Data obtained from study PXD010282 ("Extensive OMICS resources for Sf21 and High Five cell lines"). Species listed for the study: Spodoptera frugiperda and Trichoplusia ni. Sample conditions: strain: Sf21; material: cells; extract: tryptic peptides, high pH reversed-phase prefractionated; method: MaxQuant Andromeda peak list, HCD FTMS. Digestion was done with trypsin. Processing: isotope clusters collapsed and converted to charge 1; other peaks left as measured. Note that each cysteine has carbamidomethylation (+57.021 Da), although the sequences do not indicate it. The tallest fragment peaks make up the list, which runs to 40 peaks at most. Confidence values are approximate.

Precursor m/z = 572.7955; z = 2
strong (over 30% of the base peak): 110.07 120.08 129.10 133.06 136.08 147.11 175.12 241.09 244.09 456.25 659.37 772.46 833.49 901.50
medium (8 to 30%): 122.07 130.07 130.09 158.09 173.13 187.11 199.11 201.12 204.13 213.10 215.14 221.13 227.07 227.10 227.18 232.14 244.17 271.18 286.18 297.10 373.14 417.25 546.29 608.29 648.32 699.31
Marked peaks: 175.12 y1 | 417.25 y3 | 546.29 y4 | 659.37 y5 | 772.46 y6 | 901.50 y7 | 244.09 b2 | 373.14 b3 | 158.09 y1-NH3 | 227.07 b2-NH3
ID: DQELLELER
Assignment confidence: secure
Theoretical neutral mass: 1143.5772 Da
Mass error: -0.6 ppm
Explained intensity: 29%
Cleavages seen: 6 of 8
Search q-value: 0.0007
From protein: 1-phosphatidylinositol 4,5-bisphosphate phosphodiesterase (LOC118265588, A0A9R0CZ74)
Position in protein: 1134-1142
Taxon: Spodoptera frugiperda
Neutral mass: 1143.576 Da
Stretches of unproven order: D1-Q2, L7-E8